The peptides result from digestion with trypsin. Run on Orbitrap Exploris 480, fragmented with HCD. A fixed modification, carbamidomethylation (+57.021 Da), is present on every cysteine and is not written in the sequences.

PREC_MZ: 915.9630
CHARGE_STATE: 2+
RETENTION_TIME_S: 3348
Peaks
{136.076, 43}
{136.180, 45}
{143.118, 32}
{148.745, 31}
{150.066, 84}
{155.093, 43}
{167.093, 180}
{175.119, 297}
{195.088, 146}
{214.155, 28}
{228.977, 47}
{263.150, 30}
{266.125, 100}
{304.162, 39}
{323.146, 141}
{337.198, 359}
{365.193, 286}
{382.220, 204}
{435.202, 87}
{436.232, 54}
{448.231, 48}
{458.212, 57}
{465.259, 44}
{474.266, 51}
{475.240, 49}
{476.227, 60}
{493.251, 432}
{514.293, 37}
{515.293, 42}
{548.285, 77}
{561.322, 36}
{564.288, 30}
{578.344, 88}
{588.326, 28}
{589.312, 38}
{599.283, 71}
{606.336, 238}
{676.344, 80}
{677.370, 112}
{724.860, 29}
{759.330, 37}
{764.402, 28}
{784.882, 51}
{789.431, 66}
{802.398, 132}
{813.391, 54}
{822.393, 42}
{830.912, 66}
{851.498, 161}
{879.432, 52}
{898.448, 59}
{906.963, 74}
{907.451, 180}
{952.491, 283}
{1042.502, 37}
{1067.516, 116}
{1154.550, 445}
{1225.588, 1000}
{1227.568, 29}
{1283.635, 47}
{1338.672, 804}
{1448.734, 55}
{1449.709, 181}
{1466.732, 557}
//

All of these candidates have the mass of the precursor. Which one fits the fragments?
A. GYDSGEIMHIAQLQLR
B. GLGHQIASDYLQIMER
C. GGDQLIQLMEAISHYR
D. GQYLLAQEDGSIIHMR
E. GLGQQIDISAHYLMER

B

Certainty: secure, 99%
Ion assignments: 136.076: imm. Y, 143.118: a2, 167.093: GH-CO internal, 175.119: y1, 195.088: GH internal, 266.125: HQ internal, 304.162: y2, 323.146: GHQ internal, 337.198: a4, 365.193: b4, 435.202: y3, 436.232: LGHQ internal, 465.259: a5, 475.240: b5-H2O, 476.227: b5-NH3, 493.251: b5, 548.285: y4, 578.344: a6, 588.326: b6-H2O, 589.312: b6-NH3, 606.336: b6, 676.344: y5, 677.370: b7, 724.860: y12-H2O++, 764.402: b8, 789.431: y6, 802.398: y13++, 822.393: y14-NH3++, 830.912: y14++, 879.432: b9, 906.963: precursor-H2O++, 907.451: precursor-NH3++, 952.491: y7, 1042.502: b10, 1067.516: y8, 1154.550: y9, 1225.588: y10, 1283.635: b12, 1338.672: y11, 1449.709: y12-NH3, 1466.732: y12